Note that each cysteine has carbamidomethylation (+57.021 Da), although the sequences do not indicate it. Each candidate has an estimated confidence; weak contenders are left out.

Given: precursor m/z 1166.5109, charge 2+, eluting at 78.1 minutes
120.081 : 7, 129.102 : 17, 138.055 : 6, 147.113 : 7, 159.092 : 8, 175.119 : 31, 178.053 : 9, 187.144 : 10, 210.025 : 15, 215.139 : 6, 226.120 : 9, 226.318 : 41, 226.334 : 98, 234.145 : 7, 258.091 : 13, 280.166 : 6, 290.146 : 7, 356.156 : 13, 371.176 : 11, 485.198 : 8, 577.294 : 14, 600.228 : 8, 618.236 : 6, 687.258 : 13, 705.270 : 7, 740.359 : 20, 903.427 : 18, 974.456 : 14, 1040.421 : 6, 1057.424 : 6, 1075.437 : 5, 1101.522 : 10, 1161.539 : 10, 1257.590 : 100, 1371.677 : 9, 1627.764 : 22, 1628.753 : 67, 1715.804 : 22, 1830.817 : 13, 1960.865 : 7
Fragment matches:
* 175.119 = y(1)
* 290.146 = y(2)
* 577.294 = y(5)
* 740.359 = y(6)
* 903.427 = y(7)
* 974.456 = y(8)
* 1257.590 = y(10)
* 1627.764 = y(13)
* 618.236 = b(7)
* 705.270 = b(8)
* 1075.437 = b(11)
* 356.156 = b(5)-H2O
* 485.198 = b(6)-H2O
* 600.228 = b(7)-H2O
* 687.258 = b(8)-H2O
* 1057.424 = b(11)-H2O
* 258.091 = internal PC
* 371.176 = internal PCI
* 159.092 = imm W
First choice: SGAGTEDSPCIPWAYYSTVDR
Reliability: good, 90%
Mods: only the fixed ones
Chemical formula: C101H146N26O36S
Calculated monoisotopic mass: 2331.0114 Da
Bonds covered: 9 of 20
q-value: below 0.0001
Protein's organism: Rattus norvegicus
Neutral mass: 2331.007 Da
Stretches of unproven order: S1-D7, P9-I11, P12-W13, S17-V19

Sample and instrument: The sample was prepared from Rattus norvegicus. Recorded for this sample: strain: Brown Norway; material: visual cortex. The protease here was trypsin. Spectrometer: Orbitrap Exploris 480.